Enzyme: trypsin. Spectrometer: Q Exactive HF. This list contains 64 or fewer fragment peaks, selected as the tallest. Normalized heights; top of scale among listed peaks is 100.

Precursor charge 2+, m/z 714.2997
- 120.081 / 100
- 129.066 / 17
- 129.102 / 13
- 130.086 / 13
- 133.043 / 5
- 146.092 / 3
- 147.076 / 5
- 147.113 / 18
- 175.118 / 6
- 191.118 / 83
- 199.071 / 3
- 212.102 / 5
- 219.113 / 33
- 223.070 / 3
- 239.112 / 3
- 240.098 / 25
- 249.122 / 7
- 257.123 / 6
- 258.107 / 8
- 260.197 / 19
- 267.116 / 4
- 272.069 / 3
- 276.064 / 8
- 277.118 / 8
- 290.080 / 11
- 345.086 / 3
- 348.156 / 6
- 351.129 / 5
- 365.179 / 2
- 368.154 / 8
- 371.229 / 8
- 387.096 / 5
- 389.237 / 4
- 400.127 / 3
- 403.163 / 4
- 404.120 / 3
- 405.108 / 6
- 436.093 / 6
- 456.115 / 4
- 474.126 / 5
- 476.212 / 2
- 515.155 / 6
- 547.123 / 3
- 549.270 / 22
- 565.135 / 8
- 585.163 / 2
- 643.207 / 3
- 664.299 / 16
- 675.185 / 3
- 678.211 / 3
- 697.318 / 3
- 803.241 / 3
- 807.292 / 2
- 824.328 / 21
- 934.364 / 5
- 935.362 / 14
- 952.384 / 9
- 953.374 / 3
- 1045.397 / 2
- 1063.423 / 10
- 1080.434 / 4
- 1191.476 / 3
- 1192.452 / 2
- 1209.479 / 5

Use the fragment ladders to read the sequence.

Neutral mass 1426.585 Da (precursor m/z 714.2997, 2+).

Here is the y series, read from the C-terminus and starting from water plus a proton (19.018):
y1 147.113: +128.095 = K
y2 260.197: +113.084 = L/I
y3 389.237: +129.040 = E
y4 549.270: +160.033 = C(+57.02)
y5 664.299: +115.029 = D
y6 824.328: +160.029 = C(+57.02)
y7 952.384: +128.056 = Q
y8 1080.434: +128.050 = Q
y9 1209.479: +129.045 = E
From: last y ion; to: whole peptide (MH+); difference: 218.11 = perhaps A + F (order unknown)

b ions: N-terminus first, starting mass one proton (1.007):
b2 219.113: +218.106 = perhaps A + F (order unknown)
b3 348.156: +129.043 = E
b4 476.212: +128.056 = Q

Combined: (218.106 Da)EQQC(+57.02)DC(+57.02)ELK. These steps give only the mass of each gap. L stands for leucine or isoleucine, which have the same mass.

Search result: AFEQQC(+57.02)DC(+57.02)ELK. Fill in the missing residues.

218.106 Da is AF, whose residues add up to 218.106.
Total: 1426.586 Da calculated, 1426.585 Da from the precursor.

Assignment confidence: firm, 99%
What each peak is: 120.081 Imm-F; 129.102 y1-18; 130.086 y1-17; 133.043 Imm-C(cam); 147.113 y1; 191.118 a2; 219.113 b2; 240.098 int(EQ-18); 249.122 int(FE-28); 257.123 int(QQ); 258.107 int(EQ); 260.197 y2; 272.069 int(C(+57.02)E-18); 276.064 int(C(+57.02)D); 277.118 int(FE); 290.080 int(C(+57.02)E); 348.156 b3; 371.229 y3-18; 387.096 int(DC(+57.02)E-18); 389.237 y3; 403.163 int(C(+57.02)EL); 404.120 int(QC(+57.02)D); 405.108 int(DC(+57.02)E); 436.093 int(C(+57.02)DC(+57.02)); 476.212 b4; 549.270 y4; 565.135 int(C(+57.02)DC(+57.02)E); 664.299 y5; 807.292 y6-17; 824.328 y6; 934.364 y7-18; 935.362 y7-17; 952.384 y7; 1063.423 y8-17; 1080.434 y8; 1191.476 y9-18; 1192.452 y9-17; 1209.479 y9